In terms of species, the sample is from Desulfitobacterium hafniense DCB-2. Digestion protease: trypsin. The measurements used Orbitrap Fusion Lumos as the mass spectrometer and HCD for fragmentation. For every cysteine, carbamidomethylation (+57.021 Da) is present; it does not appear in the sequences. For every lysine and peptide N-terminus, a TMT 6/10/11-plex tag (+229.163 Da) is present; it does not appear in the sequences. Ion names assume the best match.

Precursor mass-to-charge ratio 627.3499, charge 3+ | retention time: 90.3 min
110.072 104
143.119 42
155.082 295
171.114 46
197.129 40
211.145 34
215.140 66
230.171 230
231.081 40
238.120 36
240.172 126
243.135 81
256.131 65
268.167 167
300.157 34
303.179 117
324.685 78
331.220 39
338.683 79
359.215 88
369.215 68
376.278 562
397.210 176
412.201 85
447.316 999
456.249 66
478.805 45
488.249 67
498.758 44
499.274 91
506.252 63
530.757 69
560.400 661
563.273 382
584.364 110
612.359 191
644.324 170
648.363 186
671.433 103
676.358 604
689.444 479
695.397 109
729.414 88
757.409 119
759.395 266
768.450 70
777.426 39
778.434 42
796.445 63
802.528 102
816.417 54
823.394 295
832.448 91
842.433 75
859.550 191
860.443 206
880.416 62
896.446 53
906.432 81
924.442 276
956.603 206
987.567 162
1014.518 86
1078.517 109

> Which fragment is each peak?
376.278 = y1 | 447.316 = y2 | 560.400 = y3 | 689.444 = y4 | 802.528 = y5 | 859.550 = y6 | 956.603 = y7 | 478.805 = y7++ | 359.215 = b1 | 506.252 = b2 | 563.273 = b3 | 676.358 = b4 | 823.394 = b5 | 924.442 = b6 | 1078.517 = b8 | 671.433 = y4-H2O | 499.274 = b3-CH4SO | 612.359 = b4-CH4SO | 759.395 = b5-CH4SO | 860.443 = b6-CH4SO | 906.432 = b6-H2O | 1014.518 = b8-CH4SO | 331.220 = a1 | 648.363 = a4 | 896.446 = a6 | 143.119 = int(GL-CO) | 155.082 = int(PG) | 171.114 = int(GL) | 215.140 = int(LE-CO) | 238.120 = int(TPG-H2O) | 243.135 = int(LE) | 256.131 = int(TPG) | 268.167 = int(PGL) | 300.157 = int(GLE) | 369.215 = int(TPGL) | 397.210 = int(PGLE) | 230.171 = cleaved tag

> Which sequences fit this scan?
EM[Oxidation]GLM[Oxidation]TPGLELAK, 99%

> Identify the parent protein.
6-phosphogluconate dehydrogenase NAD-binding (Dhaf_1318, B8G256), residues 254 to 266.